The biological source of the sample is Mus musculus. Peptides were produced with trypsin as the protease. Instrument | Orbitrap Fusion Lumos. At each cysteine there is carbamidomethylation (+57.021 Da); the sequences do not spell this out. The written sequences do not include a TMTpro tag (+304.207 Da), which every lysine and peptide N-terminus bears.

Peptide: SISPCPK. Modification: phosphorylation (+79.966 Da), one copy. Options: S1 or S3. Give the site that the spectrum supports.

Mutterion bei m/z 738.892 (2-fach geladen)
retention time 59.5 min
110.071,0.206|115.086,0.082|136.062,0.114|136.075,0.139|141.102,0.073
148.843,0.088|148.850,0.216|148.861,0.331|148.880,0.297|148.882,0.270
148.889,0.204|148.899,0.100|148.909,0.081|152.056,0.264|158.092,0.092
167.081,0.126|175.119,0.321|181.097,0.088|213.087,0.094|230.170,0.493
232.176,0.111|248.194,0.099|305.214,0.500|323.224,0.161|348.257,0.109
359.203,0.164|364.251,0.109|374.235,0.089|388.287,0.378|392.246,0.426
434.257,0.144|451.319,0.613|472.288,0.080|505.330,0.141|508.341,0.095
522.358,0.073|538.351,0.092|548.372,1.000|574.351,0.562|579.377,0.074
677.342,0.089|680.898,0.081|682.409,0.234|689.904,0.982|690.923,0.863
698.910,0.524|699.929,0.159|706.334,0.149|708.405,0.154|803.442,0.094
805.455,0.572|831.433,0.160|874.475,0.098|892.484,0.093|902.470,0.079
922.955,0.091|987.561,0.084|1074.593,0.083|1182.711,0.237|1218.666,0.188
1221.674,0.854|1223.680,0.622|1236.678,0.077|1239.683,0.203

A modification at S3 accounts for b1 at 392.246 and b2 at 505.330, whereas one at S1 does not. Site: S3. Peptide: SIS(+79.97)PCPK.

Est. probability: 99%
Peaks accounted for: 451.319 -> y1 +K; 548.372 -> y2 +P; 708.405 -> y3 +C; 805.455 -> y4 +P; 392.246 -> b1 +S; 505.330 -> b2 +I; 874.475 -> y5-H3PO4; 987.561 -> y6-H3PO4; 574.351 -> b3-H3PO4; 831.433 -> b5-H3PO4; 364.251 -> a1; 689.904 -> precursor-H3PO4++; 305.214 -> tag ion